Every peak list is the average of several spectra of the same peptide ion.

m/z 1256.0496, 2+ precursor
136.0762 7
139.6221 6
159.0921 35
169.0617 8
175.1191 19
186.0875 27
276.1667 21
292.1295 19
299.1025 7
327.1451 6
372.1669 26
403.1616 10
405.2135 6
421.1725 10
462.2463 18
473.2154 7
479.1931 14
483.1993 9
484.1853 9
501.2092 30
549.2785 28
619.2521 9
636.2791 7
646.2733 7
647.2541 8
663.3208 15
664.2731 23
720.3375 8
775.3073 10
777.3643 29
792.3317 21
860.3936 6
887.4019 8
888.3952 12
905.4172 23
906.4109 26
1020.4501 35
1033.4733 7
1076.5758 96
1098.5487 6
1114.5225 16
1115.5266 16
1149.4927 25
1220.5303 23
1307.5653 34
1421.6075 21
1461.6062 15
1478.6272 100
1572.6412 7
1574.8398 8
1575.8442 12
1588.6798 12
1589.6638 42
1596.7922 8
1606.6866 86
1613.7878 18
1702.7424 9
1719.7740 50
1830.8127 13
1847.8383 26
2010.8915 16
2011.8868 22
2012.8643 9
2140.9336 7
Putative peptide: GQWEYQIQGNSAENENNSWTR
Confidence: 0.99
Modified residues: none
Theoretical neutral mass: 2510.0847 Da
Bonds covered: 19 of 20
Protein match: Outer membrane porin C (ompC, P06996)
Location: 75-95
Organism: Escherichia coli
Residues whose order the peaks leave open: G1-Q2
Peaks accounted for:
136.0762,imm. Y
159.0921,imm. W
169.0617,b2-NH3
175.1191,y1
186.0875,b2
276.1667,y2
292.1295,YQ internal
372.1669,b3
403.1616,EYQ-H2O internal
405.2135,YQI internal
421.1725,EYQ internal
462.2463,y3
473.2154,a4
479.1931,WEY internal
483.1993,b4-H2O
484.1853,b4-NH3
501.2092,b4
549.2785,y4
636.2791,a5
663.3208,y5
664.2731,b5
775.3073,b6-NH3
777.3643,y6
792.3317,b6
860.3936,y15(2+)
887.4019,b7-H2O
888.3952,b7-NH3
905.4172,b7
906.4109,y7
1020.4501,y8
1033.4733,b8
1149.4927,y9
1220.5303,y10
1307.5653,y11
1421.6075,y12
1461.6062,y13-NH3
1478.6272,y13
1588.6798,b14-NH3
1589.6638,y14-NH3
1606.6866,y14
1702.7424,y15-NH3
1719.7740,y15
1847.8383,y16
2010.8915,y17
2011.8868,y17 isotope
2012.8643,y17 2nd isotope

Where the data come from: Origin (species): Escherichia coli. Fragmentation was carried out by HCD.